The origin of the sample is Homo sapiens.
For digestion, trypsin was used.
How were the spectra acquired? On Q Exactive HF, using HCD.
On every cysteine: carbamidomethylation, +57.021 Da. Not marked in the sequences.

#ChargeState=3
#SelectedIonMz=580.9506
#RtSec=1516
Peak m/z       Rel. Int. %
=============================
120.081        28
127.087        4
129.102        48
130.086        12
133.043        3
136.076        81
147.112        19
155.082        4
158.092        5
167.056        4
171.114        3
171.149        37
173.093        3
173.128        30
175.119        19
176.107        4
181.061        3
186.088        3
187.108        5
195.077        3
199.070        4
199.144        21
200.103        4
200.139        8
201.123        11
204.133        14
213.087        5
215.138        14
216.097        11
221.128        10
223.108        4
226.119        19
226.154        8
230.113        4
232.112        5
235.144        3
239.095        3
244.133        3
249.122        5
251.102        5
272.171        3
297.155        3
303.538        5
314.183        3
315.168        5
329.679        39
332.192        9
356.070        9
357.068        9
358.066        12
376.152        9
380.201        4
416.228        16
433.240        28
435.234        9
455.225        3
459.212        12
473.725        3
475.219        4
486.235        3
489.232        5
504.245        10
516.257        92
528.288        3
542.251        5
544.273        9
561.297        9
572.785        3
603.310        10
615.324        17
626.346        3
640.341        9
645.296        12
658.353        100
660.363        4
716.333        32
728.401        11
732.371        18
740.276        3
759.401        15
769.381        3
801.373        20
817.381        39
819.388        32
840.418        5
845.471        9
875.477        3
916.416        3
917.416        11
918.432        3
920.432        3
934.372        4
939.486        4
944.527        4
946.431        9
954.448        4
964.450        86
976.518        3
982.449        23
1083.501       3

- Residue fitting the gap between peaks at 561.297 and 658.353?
  The interval measures 97.056 and matches proline (P), residue mass 97.053.

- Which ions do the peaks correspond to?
  y(1)-H2O 129.102 | y(1)-NH3 130.086 | immonium Y 136.076 | y(1) 147.112 | int. QG-CO 158.092 | int. QG 186.088 | y(2)-NH3 187.108 | y(2) 204.133 | int. SY-CO 223.108 | int. PQ 226.119 | b(2) 226.154 | int. QT 230.113 | int. SY 251.102 | y(3)-H2O 314.183 | y(3)-NH3 315.168 | y(6)²⁺ 329.679 | y(3) 332.192 | int. PYN[Deamidated] 376.152 | y(7)²⁺ 380.201 | y(4) 433.240 | int. PQTQ 455.225 | int. PYN[Deamidated]V 475.219 | b(4)-H2O 486.235 | b(4) 504.245 | b(9)²⁺ 542.251 | y(5)-NH3 544.273 | y(5) 561.297 | b(5) 603.310 | y(6)-H2O 640.341 | y(6) 658.353 | y(7) 759.401 | b(7)-H2O 801.373 | b(7) 819.388 | a(8) 954.448 | b(8)-H2O 964.450 | b(8) 982.449 | b(9) 1083.501

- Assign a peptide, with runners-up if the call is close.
  KPYN[Deamidated]VESYTPQTQGK - 0.98

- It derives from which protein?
  Complement component C8 beta chain (C8B, P07358), residues 212 to 226.